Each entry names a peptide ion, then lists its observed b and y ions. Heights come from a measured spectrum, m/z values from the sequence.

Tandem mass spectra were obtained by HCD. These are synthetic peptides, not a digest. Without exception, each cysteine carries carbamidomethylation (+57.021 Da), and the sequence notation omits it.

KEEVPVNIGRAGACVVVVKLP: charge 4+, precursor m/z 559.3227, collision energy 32
116.071|36.92 y1 / 229.155|19.43 y2 / 258.145|8.73 b2 /
278.197|10.00 y5++ / 292.158|12.26 b5++ / 327.731|6.43 y6++ /
341.692|2.93 b6++ / 357.250|18.09 y3 / 387.187|5.84 b3 /
398.714|7.89 b7++ / 455.256|3.19 b8++ / 456.318|29.85 y4 /
486.256|67.82 b4 / 521.310|2.29 y10++ / 555.386|29.98 y5 /
583.309|16.60 b5 / 597.336|2.99 b11++ / 625.846|2.61 b12++ /
654.455|14.10 y6 / 661.365|34.40 b13++ / 663.390|6.91 y13++ /
682.377|17.88 b6 / 719.932|6.08 y14++ / 741.380|100.00 b14++ /
790.914|56.49 b15++ / 796.420|14.95 b7 / 840.448|17.38 b16++ /
889.983|6.68 b17++ / 939.517|3.05 b18++

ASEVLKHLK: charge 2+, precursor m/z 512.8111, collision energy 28
147.113|100.00 y1 / 159.076|19.58 b2 / 260.197|67.53 y2 /
288.119|20.68 b3 / 369.255|19.41 y6++ / 387.187|16.08 b4 /
397.256|15.89 y3 / 433.777|25.78 y7++ / 477.293|41.46 y8++ /
525.351|24.49 y4 / 638.435|35.28 y5 / 737.503|41.09 y6 /
866.546|21.83 y7

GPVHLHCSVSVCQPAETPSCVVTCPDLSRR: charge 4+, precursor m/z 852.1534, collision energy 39
155.081|34.72 b2 / 175.119|83.74 y1 / 321.180|9.67 b6++ /
391.209|27.93 b4 / 401.195|17.72 b7++ / 444.711|33.72 b8++ /
445.210|18.46 b12+++ / 452.227|8.83 y7++ / 494.245|30.10 b9++ /
504.293|30.32 b5 / 531.336|63.62 y4 / 537.761|33.59 b10++ /
587.295|18.37 b11++ / 641.352|45.17 b6 / 667.311|9.91 b12++ /
681.834|9.37 y11++ / 743.416|11.11 y6 / 773.877|59.47 y13++ /
801.373|19.13 b22+++ / 801.382|19.13 b7 / 815.385|8.78 b15++ /
824.401|46.44 y14++ / 888.399|18.90 b24+++ / 888.414|18.90 b8 /
888.922|25.59 y15++ / 924.441|37.55 y16++ / 972.967|100.00 y17++ /
987.483|59.18 b9 / 1004.494|7.75 y8 / 1074.515|19.58 b10 /
1103.563|12.67 y9 / 1117.012|15.19 y19++ / 1173.583|19.04 b11

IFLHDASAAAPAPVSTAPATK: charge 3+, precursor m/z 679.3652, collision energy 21
147.113|1.81 y1 / 261.160|0.80 b2 / 416.250|6.40 y4 /
428.222|3.12 b8++ / 436.248|92.97 y9++ / 463.740|19.73 b9++ /
471.766|1.61 y10++ / 487.287|2.84 y5 / 499.259|24.66 b10++ /
520.293|100.00 y11++ / 547.785|31.64 b11++ / 555.811|12.88 y12++ /
583.304|21.03 b12++ / 588.335|5.83 y6 / 626.330|0.71 b5 /
631.830|3.15 b13++ / 675.367|20.13 y7 / 681.364|2.41 b14++ /
697.367|1.85 b6 / 724.880|0.87 b15++ / 763.396|0.97 y17++ /
774.436|5.12 y8 / 784.399|2.21 b7 / 810.923|0.95 b17++ /
855.436|7.32 b8 / 871.488|69.14 y9 / 926.473|24.62 b9 /
942.525|7.67 y10 / 997.510|67.92 b10 / 1039.578|38.50 y11 /
1094.563|0.67 b11 / 1110.615|1.39 y12 / 1165.600|19.49 b12

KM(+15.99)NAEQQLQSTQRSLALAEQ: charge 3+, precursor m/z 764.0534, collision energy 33
147.076|100.00 y1 / 276.119|11.88 y2 / 347.156|7.73 y3 /
359.663|3.31 b6++ / 423.692|4.02 b7++ / 460.240|3.38 y4 /
461.218|3.50 b4 / 531.277|1.90 y5 / 590.260|4.94 b5 /
718.319|3.52 b6 / 780.383|2.47 b13++ / 823.899|3.80 b14++ /
846.377|7.78 b7 / 880.441|9.20 b15++ / 915.960|23.73 b16++ /
972.502|9.53 b17++ / 1008.011|4.43 y18++ / 1008.021|4.43 b18++ /
1072.542|4.05 b19++ / 1203.633|3.15 y11

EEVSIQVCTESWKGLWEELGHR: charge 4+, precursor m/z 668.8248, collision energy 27
175.119|10.22 y1 / 241.645|5.08 y4++ / 259.092|65.92 b2 /
358.161|12.71 b3 / 369.199|27.69 y3 / 370.688|5.45 y6++ /
445.193|6.86 b4 / 463.728|12.77 y7++ / 482.283|17.91 y4 /
499.925|4.43 y12+++ / 548.780|10.64 y9++ / 558.277|13.02 b5 /
576.622|8.94 y14+++ / 611.326|19.86 y5 / 612.828|14.29 y10++ /
629.965|68.31 y15+++ / 662.988|81.64 y16+++ / 686.336|14.03 b6 /
705.674|92.29 y17+++ / 705.867|10.01 y11++ / 740.369|22.12 y6 /
743.369|46.85 y18+++ / 749.383|40.82 y12++ / 772.379|66.99 y19+++ /
785.404|7.38 b7 / 805.402|33.28 y20+++ / 813.905|28.10 y13++ /
864.429|73.34 y14++ / 926.448|18.40 y7 / 944.444|100.00 y15++ /
945.435|55.86 b8 / 993.978|63.33 y16++ / 1058.007|33.20 y17++ /
1096.553|13.92 y9 / 1114.549|4.74 y18++ / 1224.648|4.79 y10

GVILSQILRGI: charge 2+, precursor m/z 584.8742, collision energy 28
132.102|1.34 y1 / 157.097|11.93 b2 / 189.123|7.21 y2 /
270.181|81.10 b3 / 345.224|27.93 y3 / 350.229|1.38 y6++ /
383.265|17.04 b4 / 393.745|3.09 y7++ / 450.287|6.94 y8++ /
458.309|26.76 y4 / 470.297|7.42 b5 / 490.816|4.40 b9++ /
506.829|13.65 y9++ / 519.327|1.25 b10++ / 556.364|0.71 y10++ /
571.393|21.72 y5 / 598.356|11.02 b6 / 699.451|26.42 y6 /
711.440|12.05 b7 / 786.483|100.00 y7 / 824.524|5.46 b8 /
899.567|54.10 y8 / 980.625|7.81 b9 / 1012.651|11.01 y9 /
1037.647|3.78 b10

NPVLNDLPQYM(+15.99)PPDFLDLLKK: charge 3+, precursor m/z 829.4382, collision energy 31
147.113|18.88 y1 / 212.103|17.61 b2 / 275.208|4.45 y2 /
311.171|27.61 b3 / 424.255|11.58 b4 / 501.376|4.64 y4 /
593.348|80.03 y10++ / 653.325|17.27 b6 / 666.865|11.76 y11++ /
748.397|8.57 y12++ / 766.409|38.55 b7 / 860.953|34.91 y14++ /
876.555|7.69 y7 / 917.495|6.73 y15++ / 991.521|32.40 b9 /
1032.030|8.78 y17++ / 1088.635|30.96 y9 / 1185.688|100.00 y10 /
1332.723|9.94 y11 / 1495.786|7.18 y12

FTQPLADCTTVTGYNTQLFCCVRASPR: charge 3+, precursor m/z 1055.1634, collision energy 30
175.119|2.80 y1 / 249.123|8.34 b2 / 272.172|1.68 y2 /
377.182|6.12 b3 / 474.235|3.03 b4 / 633.316|1.99 y10++ /
747.869|1.80 y12++ / 804.890|4.50 y13++ / 886.422|5.26 y14++ /
914.933|22.25 y15++ / 965.457|40.87 y16++ / 1014.991|18.90 y17++ /
1065.515|25.63 y18++ / 1116.038|28.00 y19++ / 1196.054|52.93 y20++ /
1253.567|53.71 y21++ / 1289.086|50.78 y22++ / 1345.628|13.87 y23++ /
1394.154|100.00 y24++

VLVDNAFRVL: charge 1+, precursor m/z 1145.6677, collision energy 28
387.271|1.75 y3 / 534.340|2.44 y4 / 541.298|2.00 b5 /
605.377|3.67 y5 / 612.335|3.96 b6 / 719.420|100.00 y6 /
834.447|2.10 y7 / 915.505|18.32 b8 / 933.515|1.72 y8 /
1014.573|15.21 b9

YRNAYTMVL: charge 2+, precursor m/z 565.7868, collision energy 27
132.102|11.75 y1 / 231.170|19.84 y2 / 320.172|0.92 b2 /
385.185|3.57 b6++ / 450.705|6.48 b7++ / 500.239|3.25 b8++ /
505.252|1.89 b4 / 668.315|7.15 b5 / 769.363|27.47 b6 /
900.403|100.00 b7 / 999.472|26.03 b8

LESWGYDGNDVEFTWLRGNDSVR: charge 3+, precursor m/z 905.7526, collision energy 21
175.119|1.91 y1 / 243.134|39.14 b2 / 330.166|24.44 b3 /
361.219|5.35 y3 / 516.245|7.75 b4 / 551.791|3.78 y9++ /
573.267|4.19 b5 / 602.315|2.32 y10++ / 675.849|5.12 y11++ /
736.330|7.28 b6 / 740.371|5.67 y12++ / 789.905|6.51 y13++ /
847.418|6.08 y14++ / 851.357|6.37 b7 / 904.440|5.90 y15++ /
932.950|31.20 y16++ / 990.464|53.76 y17++ / 1071.996|32.54 y18++ /
1100.506|100.00 y19++ / 1193.546|21.95 y20++ / 1237.062|38.21 y21++

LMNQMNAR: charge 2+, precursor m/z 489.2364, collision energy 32
175.119|5.30 y1 / 245.132|11.53 b2 / 246.156|3.36 y2 /
310.153|1.08 y5++ / 359.175|2.69 b3 / 360.199|11.44 y3 /
367.174|2.19 y6++ / 432.694|2.28 y7++ / 487.233|0.90 b4 /
491.239|24.38 y4 / 618.274|0.32 b5 / 619.298|20.56 y5 /
733.341|100.00 y6 / 864.381|21.64 y7